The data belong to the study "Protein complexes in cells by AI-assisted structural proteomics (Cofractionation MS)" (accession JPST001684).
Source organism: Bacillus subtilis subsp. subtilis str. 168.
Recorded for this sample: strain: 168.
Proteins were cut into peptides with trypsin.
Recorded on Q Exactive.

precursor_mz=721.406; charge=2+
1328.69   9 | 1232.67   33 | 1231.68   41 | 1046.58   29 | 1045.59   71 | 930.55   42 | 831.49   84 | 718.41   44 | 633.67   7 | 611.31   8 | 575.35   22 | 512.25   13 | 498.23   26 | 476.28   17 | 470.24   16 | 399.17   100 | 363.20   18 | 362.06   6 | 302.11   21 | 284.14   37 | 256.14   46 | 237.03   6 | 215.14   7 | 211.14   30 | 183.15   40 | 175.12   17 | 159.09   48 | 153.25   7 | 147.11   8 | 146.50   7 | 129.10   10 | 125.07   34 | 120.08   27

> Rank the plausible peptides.
IPWDVLE(+14.02)VISTR (90%)

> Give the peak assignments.
mz,ion
175.12,y1
363.20,y3
476.28,y4
575.35,y5
718.41,y6
831.49,y7
930.55,y8
1045.59,y9
1231.68,y10
211.14,b2
512.25,b4
611.31,b5
183.15,a2
256.14,PW-CO internal
284.14,PW internal
302.11,WD internal
399.17,PWD internal
498.23,PWDV internal
159.09,imm. W

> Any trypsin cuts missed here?
Zero missed sites.

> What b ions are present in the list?
b2, b4 and b5.

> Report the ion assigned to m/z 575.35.
Peak at m/z 575.35, assigned y5: the last 5 residues (VISTR), charge 1+.

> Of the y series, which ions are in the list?
y1, y3, y4, y5, y6, y7, y8, y9 and y10.